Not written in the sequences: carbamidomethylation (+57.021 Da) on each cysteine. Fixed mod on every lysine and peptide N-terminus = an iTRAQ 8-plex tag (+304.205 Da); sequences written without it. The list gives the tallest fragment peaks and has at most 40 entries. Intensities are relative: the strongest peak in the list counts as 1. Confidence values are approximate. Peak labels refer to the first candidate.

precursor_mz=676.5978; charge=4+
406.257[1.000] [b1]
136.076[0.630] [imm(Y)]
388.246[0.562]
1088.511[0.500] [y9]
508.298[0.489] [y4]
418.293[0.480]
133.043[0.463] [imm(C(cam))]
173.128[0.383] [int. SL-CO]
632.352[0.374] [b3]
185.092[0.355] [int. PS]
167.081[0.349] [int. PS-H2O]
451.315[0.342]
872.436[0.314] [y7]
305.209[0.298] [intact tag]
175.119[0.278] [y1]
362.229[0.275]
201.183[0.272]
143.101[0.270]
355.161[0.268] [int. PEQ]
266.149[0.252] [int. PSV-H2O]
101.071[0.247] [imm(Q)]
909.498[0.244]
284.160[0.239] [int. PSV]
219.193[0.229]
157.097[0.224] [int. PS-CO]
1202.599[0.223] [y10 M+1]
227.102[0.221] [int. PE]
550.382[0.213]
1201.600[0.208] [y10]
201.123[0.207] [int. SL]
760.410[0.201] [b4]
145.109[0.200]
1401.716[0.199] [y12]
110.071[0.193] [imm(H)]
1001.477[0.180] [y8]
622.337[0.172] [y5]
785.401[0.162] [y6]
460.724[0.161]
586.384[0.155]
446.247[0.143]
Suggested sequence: TPEQCPSVVSLLSESYNPHVR
How sure: 0.99
Could also be: none found
Chemical formula: C110[13C]7H187N32[15N]O38S
Monoisotopic mass: 2702.3641 Da
Precursor mass error: -0.7 ppm
Explained intensity: 71%
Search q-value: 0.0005
Observed mass: 2702.362 Da
Residues whose order the peaks leave open: P2-E3, C5-V9, S10-L11, P18-V20

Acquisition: For digestion, trypsin was used. Measured on Q Exactive.